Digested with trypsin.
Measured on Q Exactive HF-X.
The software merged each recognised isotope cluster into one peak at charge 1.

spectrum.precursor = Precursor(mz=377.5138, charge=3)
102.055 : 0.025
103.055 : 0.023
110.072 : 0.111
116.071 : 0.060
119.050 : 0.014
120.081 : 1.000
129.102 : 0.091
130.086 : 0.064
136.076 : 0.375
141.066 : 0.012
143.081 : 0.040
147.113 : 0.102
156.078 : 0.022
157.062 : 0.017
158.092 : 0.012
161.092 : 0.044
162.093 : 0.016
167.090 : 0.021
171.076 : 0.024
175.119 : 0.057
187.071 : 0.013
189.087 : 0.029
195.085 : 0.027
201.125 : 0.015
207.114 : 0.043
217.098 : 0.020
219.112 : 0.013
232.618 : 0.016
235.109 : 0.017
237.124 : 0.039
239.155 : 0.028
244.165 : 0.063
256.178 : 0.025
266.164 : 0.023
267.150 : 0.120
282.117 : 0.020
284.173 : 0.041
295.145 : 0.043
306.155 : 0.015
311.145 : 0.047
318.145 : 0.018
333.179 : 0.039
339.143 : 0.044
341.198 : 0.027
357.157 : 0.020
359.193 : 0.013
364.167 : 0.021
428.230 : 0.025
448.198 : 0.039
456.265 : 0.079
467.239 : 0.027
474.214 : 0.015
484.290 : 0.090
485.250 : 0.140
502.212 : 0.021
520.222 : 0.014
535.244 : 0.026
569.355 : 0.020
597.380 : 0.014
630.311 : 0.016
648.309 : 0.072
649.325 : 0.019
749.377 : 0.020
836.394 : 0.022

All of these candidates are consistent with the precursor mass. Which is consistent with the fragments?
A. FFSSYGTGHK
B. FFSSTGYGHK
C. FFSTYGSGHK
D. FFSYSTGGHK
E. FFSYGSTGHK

Candidate C, FFSTYGSGHK.

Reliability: almost certain, 99%
Fragment ions: 147.113 is y1; 284.173 is y2; 341.198 is y3; 428.230 is y4; 485.250 is y5; 648.309 is y6; 836.394 is y8; 295.145 is b2; 129.102 is y1-H2O; 130.086 is y1-NH3; 266.164 is y2-H2O; 467.239 is y5-H2O; 630.311 is y6-H2O; 364.167 is b3-H2O; 267.150 is a2; 161.092 is int(ST-CO); 171.076 is int(ST-H2O); 189.087 is int(ST); 207.114 is int(FS-CO); 217.098 is int(FS-H2O); 235.109 is int(FS); 339.143 is int(GSGH); 110.072 is immonium H; 120.081 is immonium F; 136.076 is immonium Y